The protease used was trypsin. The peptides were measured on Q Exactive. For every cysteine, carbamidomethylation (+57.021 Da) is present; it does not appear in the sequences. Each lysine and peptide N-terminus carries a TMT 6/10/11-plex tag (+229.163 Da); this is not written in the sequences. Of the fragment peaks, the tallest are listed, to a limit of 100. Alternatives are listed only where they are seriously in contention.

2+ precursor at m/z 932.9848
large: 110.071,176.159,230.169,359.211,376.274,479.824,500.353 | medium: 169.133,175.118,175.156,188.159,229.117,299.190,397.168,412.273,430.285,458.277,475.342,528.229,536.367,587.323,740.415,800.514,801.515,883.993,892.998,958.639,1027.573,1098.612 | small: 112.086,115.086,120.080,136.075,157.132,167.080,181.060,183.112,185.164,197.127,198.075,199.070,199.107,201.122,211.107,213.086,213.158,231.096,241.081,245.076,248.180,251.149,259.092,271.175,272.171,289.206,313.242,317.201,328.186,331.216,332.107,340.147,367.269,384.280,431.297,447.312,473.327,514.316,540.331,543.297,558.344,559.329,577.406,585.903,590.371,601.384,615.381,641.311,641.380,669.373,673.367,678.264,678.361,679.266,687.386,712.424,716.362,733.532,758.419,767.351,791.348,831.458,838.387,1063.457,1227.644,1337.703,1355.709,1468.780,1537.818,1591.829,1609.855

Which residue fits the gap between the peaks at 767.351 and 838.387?
Peak-to-peak difference 71.036; matches alanine (A), residue mass 71.037.

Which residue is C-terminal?
Arginine [R].

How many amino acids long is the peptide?
14 residues long.

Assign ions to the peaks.
175.118 (y1); 500.353 (y4); 615.381 (y5); 831.458 (y7); 1027.573 (y9); 1098.612 (y10); 1227.644 (y11); 1355.709 (y12); 678.361 (y12²⁺); 397.168 (b1); 767.351 (b4); 838.387 (b5); 271.175 (y2-NH3); 1337.703 (y12-H2O); 412.273 (b2-H3PO4); 540.331 (b3-H3PO4); 669.373 (b4-H3PO4); 740.415 (b5-H3PO4); 883.993 (p-H3PO4²⁺); 328.186 (DLV internal); 332.107 (SED internal); 528.229 (PVSED internal); 641.311 (PVSEDL internal); 112.086 (imm(R-NH3)); 230.169 (cleaved tag)

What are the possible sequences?
S[+79.9663]IQEAPVSEDLVIR - 0.99